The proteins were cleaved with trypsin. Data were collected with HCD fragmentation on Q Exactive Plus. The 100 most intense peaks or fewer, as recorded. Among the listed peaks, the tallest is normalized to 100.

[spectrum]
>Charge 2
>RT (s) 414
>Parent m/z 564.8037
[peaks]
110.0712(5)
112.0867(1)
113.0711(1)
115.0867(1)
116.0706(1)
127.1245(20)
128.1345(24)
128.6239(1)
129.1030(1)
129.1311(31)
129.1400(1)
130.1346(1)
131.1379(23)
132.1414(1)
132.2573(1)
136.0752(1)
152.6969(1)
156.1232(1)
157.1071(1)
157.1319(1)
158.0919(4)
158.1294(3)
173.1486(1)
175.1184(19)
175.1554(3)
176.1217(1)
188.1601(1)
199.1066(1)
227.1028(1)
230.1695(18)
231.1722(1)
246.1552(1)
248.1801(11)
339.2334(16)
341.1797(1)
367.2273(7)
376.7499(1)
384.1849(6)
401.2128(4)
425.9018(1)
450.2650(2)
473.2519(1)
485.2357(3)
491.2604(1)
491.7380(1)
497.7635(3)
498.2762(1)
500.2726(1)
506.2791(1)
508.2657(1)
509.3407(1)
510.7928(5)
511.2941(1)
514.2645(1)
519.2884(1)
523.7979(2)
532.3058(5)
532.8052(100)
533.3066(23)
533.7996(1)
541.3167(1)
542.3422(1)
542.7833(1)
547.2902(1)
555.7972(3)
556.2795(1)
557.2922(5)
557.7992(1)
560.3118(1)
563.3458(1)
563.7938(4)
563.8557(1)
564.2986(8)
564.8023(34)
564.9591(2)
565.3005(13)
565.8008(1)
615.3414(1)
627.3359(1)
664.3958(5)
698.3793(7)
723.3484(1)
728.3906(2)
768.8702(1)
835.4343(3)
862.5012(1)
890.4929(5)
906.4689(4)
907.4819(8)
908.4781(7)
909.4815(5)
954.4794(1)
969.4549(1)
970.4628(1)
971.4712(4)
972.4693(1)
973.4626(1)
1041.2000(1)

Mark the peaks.
175.1184 y1+ | 401.2128 y3+ | 615.3414 y5+ | 367.2273 b1+ | 514.2645 b2+ | 728.3906 b4+ | 954.4794 b6+ | 157.1071 y1-H2O+ | 158.0919 y1-NH3+ | 384.1849 y3-NH3+ | 485.2357 y4-NH3+ | 698.3793 y6-CH4SO+ | 450.2650 b2-CH4SO+ | 664.3958 b4-CH4SO+ | 890.4929 b6-CH4SO+ | 339.2334 a1+ | 532.8052 parent-CH4SO++ | 555.7972 parent-H2O++ | 564.8023 parent++ | 110.0712 imm H | 112.0867 imm R-NH3 | 230.1695 intact tag | 127.1245 tag reporter | 128.1345 tag reporter | 129.1311 tag reporter | 129.1400 tag reporter | 130.1346 tag reporter | 131.1379 tag reporter | 132.1414 tag reporter isotope | 176.1217 y1+ isotope | 231.1722 intact tag isotope | 533.3066 parent-CH4SO++ isotope | 565.3005 parent++ isotope | 565.8008 parent++ 2nd isotope

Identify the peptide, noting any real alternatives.
[TMT6plex]-HM[Oxidation]LTPER
Certainty: probable, 95%
Other contenders: none found

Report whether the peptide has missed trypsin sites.
Missed sites: 0.